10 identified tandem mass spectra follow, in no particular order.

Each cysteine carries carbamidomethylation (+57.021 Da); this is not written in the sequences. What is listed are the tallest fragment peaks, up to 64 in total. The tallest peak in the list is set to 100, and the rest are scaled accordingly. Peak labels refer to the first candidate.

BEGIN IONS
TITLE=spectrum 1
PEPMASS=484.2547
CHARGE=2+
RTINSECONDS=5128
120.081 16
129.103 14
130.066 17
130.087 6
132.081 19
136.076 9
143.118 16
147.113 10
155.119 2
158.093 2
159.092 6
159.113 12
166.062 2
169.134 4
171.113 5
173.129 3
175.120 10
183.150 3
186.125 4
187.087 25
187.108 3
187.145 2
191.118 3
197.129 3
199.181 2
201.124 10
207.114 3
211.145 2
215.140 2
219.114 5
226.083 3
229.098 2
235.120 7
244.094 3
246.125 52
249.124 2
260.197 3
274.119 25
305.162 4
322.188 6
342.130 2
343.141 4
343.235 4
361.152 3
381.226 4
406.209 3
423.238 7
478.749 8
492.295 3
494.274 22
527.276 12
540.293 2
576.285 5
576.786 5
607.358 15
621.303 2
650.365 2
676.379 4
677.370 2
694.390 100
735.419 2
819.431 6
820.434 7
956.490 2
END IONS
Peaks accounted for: F immonium (120.081), y1-NH3 (158.093), W immonium (159.092), int(SL-CO) (173.129), y1 (175.120), int(SL) (201.124), a2 (246.125), int(TF) (249.124), b2 (274.119), y2-NH3 (305.162), y2 (322.188), b3-H2O (343.141), b3 (361.152), y3-NH3 (406.209), y3 (423.238), y4 (494.274), y5 (607.358), y6-H2O (676.379), y6-NH3 (677.370), y6 (694.390)
Top hit: SWSLATFR
Conf.: confident

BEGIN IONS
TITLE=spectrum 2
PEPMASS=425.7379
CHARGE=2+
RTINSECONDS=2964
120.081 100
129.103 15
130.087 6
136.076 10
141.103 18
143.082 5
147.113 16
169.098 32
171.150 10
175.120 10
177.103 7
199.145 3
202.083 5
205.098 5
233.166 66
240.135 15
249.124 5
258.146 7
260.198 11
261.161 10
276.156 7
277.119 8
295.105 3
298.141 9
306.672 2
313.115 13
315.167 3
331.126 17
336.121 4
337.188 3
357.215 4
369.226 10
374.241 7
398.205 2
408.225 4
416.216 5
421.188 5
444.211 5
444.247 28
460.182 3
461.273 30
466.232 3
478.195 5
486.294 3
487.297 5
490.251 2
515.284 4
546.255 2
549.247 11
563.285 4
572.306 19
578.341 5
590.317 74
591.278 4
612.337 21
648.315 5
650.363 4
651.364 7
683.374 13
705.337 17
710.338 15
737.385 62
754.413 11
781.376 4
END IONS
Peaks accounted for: F immonium (120.081), y1-H2O (129.103), y1-NH3 (130.087), y1 (147.113), y2 (260.198), y3-NH3 (357.215), y3 (374.241), int(SFEN) (478.195), a5 (563.285), b5 (591.278), y6 (737.385)
Top hit: ISFENLK
Conf.: probable

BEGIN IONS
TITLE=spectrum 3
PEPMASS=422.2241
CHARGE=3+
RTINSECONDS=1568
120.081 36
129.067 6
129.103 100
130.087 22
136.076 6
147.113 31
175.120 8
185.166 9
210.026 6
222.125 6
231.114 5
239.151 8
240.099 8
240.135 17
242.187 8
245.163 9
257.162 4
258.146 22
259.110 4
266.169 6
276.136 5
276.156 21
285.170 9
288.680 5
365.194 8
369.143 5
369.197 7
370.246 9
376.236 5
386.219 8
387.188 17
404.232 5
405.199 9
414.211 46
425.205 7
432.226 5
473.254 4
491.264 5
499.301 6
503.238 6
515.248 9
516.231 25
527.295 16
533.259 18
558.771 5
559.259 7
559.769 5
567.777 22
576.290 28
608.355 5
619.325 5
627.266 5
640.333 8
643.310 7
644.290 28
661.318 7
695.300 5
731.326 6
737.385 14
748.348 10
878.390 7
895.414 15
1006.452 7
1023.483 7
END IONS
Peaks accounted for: F immonium (120.081), y1-H2O (129.103), y1-NH3 (130.087), y1 (147.113), b2 (242.187), int(KQ) (257.162), y2-H2O (258.146), int(QF) (276.136), y2 (276.156), b3 (370.246), y3-H2O (387.188), int(KQF) (404.232), y3 (405.199), int(KQFS) (491.264), b4-H2O (499.301), y8-H2O++ (503.238), y4-H2O (515.248), y4-NH3 (516.231), y4 (533.259), y9-NH3++ (567.777), y9++ (576.290), y5-H2O (643.310), y5-NH3 (644.290), y5 (661.318), y6-NH3 (731.326), y6 (748.348), y7-NH3 (878.390), y7 (895.414), y8-NH3 (1006.452), y8 (1023.483)
Top hit: IKQFSQQEEK
Conf.: confident

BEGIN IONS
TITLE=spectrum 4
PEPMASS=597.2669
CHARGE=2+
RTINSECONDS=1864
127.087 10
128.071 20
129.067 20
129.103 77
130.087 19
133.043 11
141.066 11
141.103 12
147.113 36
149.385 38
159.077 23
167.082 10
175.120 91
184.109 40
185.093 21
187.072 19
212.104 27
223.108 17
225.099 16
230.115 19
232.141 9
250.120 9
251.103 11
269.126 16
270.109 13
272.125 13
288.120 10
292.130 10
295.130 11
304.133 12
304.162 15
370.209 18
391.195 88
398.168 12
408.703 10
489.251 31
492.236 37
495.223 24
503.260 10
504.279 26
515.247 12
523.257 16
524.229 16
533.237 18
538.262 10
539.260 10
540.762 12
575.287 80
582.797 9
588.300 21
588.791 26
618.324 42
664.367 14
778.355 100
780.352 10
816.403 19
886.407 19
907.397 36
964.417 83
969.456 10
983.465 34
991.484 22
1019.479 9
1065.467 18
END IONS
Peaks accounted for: b2 (129.067), C(cam) immonium (133.043), y1 (175.120), b3-H2O (212.104), b3 (230.115), b4-H2O (269.126), int(TGE-H2O) (270.109), int(TGE) (288.120), y2 (304.162), y3 (391.195), b5-H2O (398.168), y4 (504.279), y9-H2O++ (524.229), y9++ (533.237), y5 (618.324), y6 (778.355), y7 (907.397), y8 (964.417), y9 (1065.467)
Top hit: GATGECNISER
Conf.: confident

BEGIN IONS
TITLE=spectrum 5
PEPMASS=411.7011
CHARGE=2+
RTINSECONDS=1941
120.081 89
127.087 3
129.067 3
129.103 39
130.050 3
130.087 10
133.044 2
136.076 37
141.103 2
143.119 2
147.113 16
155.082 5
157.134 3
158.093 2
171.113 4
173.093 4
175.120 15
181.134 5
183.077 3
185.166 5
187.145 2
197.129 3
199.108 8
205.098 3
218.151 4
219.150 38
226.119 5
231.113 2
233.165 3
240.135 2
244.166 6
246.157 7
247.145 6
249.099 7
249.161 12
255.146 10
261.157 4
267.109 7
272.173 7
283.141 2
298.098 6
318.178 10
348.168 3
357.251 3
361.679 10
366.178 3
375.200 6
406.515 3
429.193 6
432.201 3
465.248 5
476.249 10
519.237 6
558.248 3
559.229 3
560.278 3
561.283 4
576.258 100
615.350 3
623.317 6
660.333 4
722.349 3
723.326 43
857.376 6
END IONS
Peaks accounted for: F immonium (120.081), C(cam) immonium (133.044), y1-NH3 (158.093), y1 (175.120), int(FG) (205.098), a2 (219.150), b2 (247.145), y2-NH3 (255.146), y2 (272.173), y3 (432.201), y4 (519.237), y5-H2O (558.248), y5-NH3 (559.229), y5 (576.258), y6 (723.326)
Top hit: VFGSCPR
Conf.: confident

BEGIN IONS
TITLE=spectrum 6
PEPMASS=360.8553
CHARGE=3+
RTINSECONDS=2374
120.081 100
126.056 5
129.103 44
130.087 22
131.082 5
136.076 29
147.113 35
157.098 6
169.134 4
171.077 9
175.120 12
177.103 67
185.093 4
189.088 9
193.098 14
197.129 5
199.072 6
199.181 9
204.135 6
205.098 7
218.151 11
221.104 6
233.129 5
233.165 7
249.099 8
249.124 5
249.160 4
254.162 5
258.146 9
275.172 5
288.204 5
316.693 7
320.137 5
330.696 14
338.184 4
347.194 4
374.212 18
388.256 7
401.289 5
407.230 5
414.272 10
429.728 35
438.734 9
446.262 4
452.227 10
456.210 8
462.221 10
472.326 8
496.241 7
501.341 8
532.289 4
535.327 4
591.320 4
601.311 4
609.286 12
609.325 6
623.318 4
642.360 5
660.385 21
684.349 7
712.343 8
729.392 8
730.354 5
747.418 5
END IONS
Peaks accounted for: F immonium (120.081), y1-H2O (129.103), y1-NH3 (130.087), Y immonium (136.076), y1 (147.113), int(SP-CO) (157.098), a2 (177.103), int(SP) (185.093), b2 (205.098), int(PR) (254.162), y5++ (330.696), y6++ (374.212), y3 (407.230), y7-H2O++ (429.728), y7++ (438.734), y5 (660.385), y6 (747.418)
Top hit: GFESPRPYK
Conf.: confident

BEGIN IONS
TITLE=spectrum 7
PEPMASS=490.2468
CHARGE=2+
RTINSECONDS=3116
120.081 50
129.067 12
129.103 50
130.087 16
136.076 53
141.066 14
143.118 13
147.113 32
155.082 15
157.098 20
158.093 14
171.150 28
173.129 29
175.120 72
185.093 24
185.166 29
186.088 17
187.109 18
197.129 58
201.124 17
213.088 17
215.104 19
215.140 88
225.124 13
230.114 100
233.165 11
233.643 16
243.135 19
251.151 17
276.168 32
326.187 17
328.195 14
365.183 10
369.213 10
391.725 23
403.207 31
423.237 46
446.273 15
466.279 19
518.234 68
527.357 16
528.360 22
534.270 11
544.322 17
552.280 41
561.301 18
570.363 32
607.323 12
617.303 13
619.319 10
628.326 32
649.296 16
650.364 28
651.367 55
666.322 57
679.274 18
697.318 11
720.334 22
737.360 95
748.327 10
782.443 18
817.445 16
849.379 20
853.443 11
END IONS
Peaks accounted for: F immonium (120.081), y1-NH3 (158.093), y1 (175.120), a2 (215.140), b2-H2O (225.124), b2 (243.135), y2 (276.168), y3 (423.237), y4-H2O (534.270), y4 (552.280), y5-NH3 (649.296), y5 (666.322), y6-NH3 (720.334), y6 (737.360)
Top hit: ELANEFTR
Conf.: confident

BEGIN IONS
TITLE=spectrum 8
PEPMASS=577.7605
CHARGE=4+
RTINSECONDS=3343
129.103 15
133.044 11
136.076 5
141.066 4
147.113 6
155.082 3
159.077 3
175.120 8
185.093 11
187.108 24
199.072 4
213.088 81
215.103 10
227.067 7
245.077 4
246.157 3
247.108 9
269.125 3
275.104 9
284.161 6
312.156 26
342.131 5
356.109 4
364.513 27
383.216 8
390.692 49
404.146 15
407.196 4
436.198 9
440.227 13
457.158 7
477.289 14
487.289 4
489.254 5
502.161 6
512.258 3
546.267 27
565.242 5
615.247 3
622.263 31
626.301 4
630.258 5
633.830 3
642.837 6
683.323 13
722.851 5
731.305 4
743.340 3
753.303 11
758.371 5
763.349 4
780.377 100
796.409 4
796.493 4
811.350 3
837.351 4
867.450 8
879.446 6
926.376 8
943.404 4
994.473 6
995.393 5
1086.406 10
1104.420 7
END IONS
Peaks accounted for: C(cam) immonium (133.044), int(PG) (155.082), y1 (175.120), int(PD-CO) (185.093), int(DV-CO) (187.108), int(PD) (213.088), int(DV) (215.103), b2-H2O (227.067), b2 (245.077), y2 (246.157), int(PGN) (269.125), int(PDV) (312.156), int(PED) (342.131), b3-H2O (356.109), y10+++ (364.513), y3 (383.216), y7++ (390.692), y8++ (440.227), b4-H2O (457.158), int(PEDC) (502.161), y4 (512.258), y10++ (546.267), int(PEDCI) (615.247), y5 (626.301), y6 (683.323), y7-NH3 (763.349), y7 (780.377), b7-H2O (811.350), y8 (879.446), b8-H2O (926.376), y9 (994.473), b9-H2O (1086.406), b9 (1104.420)
Top hit: EDETKPEDCIPDVPGNEHAR
Conf.: confident

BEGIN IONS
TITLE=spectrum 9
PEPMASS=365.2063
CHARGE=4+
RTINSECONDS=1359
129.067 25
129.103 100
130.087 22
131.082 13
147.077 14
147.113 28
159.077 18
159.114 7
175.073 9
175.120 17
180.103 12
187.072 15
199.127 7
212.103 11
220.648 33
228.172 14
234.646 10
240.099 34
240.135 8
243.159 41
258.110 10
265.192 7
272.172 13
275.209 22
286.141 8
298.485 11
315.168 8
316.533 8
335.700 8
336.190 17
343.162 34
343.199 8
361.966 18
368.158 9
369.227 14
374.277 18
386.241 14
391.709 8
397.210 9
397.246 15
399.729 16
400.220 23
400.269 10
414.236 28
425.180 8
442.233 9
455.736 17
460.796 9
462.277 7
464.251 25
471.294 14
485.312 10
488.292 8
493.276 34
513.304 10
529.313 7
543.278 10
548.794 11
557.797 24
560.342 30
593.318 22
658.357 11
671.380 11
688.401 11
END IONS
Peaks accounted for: y1-H2O (129.103), y1-NH3 (130.087), y1 (147.113), b2 (228.172), y4-H2O++ (243.159), y2 (275.209), int(DAV) (286.141), int(KDA) (315.168), y6-H2O++ (335.700), y6-NH3++ (336.190), b3 (343.199), y3 (374.277), a4 (386.241), b4-NH3 (397.210), y7-H2O++ (399.729), y7-NH3++ (400.220), b4 (414.236), y8-H2O++ (464.251), y4-H2O (485.312), b5 (513.304), y5 (560.342), y6-NH3 (671.380), y6 (688.401)
Top hit: VKDAVEQQGEVKK
Conf.: confident

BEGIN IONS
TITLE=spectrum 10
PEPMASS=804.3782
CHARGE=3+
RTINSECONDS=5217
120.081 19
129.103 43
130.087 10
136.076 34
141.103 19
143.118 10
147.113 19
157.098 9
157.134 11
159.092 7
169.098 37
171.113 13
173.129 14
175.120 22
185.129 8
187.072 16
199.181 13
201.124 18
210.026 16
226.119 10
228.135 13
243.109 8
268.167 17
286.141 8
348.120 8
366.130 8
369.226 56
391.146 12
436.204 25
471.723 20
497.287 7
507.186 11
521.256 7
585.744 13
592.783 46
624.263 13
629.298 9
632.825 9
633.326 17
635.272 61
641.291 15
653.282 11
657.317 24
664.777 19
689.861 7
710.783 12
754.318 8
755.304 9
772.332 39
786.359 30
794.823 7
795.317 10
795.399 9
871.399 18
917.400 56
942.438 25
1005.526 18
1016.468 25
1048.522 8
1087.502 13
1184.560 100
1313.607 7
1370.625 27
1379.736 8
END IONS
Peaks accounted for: int(VG-CO) (129.103), int(PA-CO) (141.103), int(VA-CO) (143.118), int(VG) (157.098), int(PA) (169.098), int(VA) (171.113), y1 (175.120), int(GE) (187.072), int(QP) (226.119), int(AVG) (228.135), b2 (243.109), int(PAV) (268.167), int(VGE) (286.141), y3 (369.226), y4 (497.287), y10++ (592.783), b6-NH3 (624.263), int(PSDVMV) (629.298), b6 (641.291), y5 (657.317), b7-H2O (754.318), b7-NH3 (755.304), b7 (772.332), y6 (786.359), b8 (871.399), y7 (917.400), b9 (942.438), y8 (1016.468), y9 (1087.502), y10 (1184.560), y11 (1313.607), y12 (1370.625)
Top hit: QNPSDVMVAVGEPAVMECQPPR
Conf.: confident

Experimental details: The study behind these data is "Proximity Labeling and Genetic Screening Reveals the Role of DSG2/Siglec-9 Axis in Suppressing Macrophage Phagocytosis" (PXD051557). The sample was obtained from Homo sapiens. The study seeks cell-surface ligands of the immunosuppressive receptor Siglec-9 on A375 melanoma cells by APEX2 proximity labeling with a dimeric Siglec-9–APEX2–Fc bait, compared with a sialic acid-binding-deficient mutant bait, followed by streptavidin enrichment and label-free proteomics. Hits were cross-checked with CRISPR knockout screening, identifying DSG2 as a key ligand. Recorded for this sample: strain: A375 melanoma cell line; material: cells; extract: streptavidin enrichment of biotinylated proteins. Digestion enzyme: trypsin. Spectra were recorded on Q Exactive using HCD fragmentation.